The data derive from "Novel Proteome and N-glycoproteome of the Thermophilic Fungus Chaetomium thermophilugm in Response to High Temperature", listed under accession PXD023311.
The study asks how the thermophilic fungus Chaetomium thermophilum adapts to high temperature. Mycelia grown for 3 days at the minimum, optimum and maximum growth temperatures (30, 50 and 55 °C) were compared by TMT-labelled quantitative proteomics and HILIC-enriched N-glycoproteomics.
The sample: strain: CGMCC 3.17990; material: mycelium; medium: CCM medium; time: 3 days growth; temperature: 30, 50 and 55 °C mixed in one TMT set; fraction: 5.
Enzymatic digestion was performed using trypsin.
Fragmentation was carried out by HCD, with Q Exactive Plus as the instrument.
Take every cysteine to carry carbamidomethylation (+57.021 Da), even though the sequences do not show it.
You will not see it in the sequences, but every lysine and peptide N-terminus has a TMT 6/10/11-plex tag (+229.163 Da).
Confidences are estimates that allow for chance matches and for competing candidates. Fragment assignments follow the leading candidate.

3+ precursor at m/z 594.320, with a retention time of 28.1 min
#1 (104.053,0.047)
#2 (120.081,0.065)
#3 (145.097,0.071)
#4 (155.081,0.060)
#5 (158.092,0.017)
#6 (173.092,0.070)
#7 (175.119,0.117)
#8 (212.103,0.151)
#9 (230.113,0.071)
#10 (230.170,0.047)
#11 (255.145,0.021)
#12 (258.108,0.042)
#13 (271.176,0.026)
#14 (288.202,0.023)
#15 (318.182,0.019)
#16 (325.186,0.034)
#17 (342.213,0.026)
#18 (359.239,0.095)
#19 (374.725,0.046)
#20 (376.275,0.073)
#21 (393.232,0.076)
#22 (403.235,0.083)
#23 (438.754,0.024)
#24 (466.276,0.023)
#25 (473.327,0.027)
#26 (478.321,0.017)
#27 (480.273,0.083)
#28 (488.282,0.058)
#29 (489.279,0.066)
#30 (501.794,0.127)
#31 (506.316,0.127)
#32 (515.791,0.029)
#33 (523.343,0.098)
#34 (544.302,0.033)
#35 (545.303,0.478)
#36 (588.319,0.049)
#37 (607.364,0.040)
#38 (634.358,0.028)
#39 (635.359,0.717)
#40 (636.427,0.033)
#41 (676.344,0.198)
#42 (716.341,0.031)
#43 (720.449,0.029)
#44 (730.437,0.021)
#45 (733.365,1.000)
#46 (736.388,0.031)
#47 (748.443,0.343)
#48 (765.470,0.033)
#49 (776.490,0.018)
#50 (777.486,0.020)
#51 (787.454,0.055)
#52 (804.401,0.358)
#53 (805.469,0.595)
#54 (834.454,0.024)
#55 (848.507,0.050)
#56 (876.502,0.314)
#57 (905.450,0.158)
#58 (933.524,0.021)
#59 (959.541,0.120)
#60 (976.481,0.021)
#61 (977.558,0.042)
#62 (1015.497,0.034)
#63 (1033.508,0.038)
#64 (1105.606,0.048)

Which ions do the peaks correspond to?
104.053: immonium M, 145.097: AT-CO internal, 155.081: AT-H2O internal, 158.092: y1-NH3, 173.092: AT internal, 175.119: y1, 212.103: GAT-H2O internal, 230.113: GAT internal, 230.170: cleaved tag, 258.108: GEA internal, 271.176: y2-NH3, 288.202: y2, 342.213: y3-NH3, 359.239: y3, 393.232: b1, 478.321: a2, 488.282: y4, 506.316: b2, 545.303: y5, 588.319: precursor-H2O+++, 607.364: a3, 635.359: b3, 676.344: y6, 716.341: y7-NH3, 720.449: a4, 730.437: b4-H2O, 733.365: y7, 748.443: b4, 787.454: b5-H2O, 804.401: y8, 805.469: b5, 848.507: a6, 876.502: b6, 905.450: y9, 959.541: b7-H2O, 976.481: y10, 1015.497: y11-H2O, 1033.508: y11, 1105.606: b9

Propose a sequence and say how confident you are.
YLELGATAGMGEALR (99%)

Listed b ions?
b1, b2, b3, b4, b5, b6 and b9.

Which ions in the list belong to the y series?
y1, y2, y3, y4, y5, y6, y7, y8, y9, y10 and y11.

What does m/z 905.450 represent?
The signal at m/z 905.450 is annotated y9: the last 9 residues (TAGMGEALR), charge 1+.